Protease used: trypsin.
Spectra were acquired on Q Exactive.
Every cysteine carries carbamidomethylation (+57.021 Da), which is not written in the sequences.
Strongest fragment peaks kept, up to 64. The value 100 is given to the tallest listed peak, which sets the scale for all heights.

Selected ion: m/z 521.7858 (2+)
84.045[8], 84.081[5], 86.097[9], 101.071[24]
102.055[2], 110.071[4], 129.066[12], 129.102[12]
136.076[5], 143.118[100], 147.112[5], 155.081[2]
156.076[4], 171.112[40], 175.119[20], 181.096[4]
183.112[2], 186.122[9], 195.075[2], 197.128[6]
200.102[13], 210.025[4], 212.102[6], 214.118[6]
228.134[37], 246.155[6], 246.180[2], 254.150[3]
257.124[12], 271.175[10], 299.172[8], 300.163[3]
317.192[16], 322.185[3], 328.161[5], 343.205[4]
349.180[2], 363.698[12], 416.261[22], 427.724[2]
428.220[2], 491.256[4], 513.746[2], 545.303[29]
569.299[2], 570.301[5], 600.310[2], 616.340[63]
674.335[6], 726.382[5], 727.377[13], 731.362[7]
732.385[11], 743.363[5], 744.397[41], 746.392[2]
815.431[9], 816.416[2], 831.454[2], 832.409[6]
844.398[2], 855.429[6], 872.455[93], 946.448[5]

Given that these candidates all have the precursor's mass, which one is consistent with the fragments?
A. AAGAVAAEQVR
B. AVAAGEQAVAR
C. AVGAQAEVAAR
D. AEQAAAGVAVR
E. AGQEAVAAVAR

Answer: C
The counts of b and y ions that match are 2 for A, 5 for B, 13 for C, 1 for D and 5 for E.

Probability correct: 99%
What each peak is:
ion	m/z
immonium E-H2O	84.045
immonium Q	101.071
immonium E	102.055
int. GA	129.066
a2	143.118
b2	171.112
y1	175.119
int. AQ	200.102
b3	228.134
y2	246.155
int. GAQ	257.124
a4	271.175
b4	299.172
y3-NH3	300.163
y3	317.192
int. GAQA	328.161
y7-H2O++	363.698
y4	416.261
y9-H2O++	427.724
y9-NH3++	428.220
y5	545.303
y6	616.340
b8	726.382
y7-NH3	727.377
y7	744.397
y8	815.431
y9-NH3	855.429
y9	872.455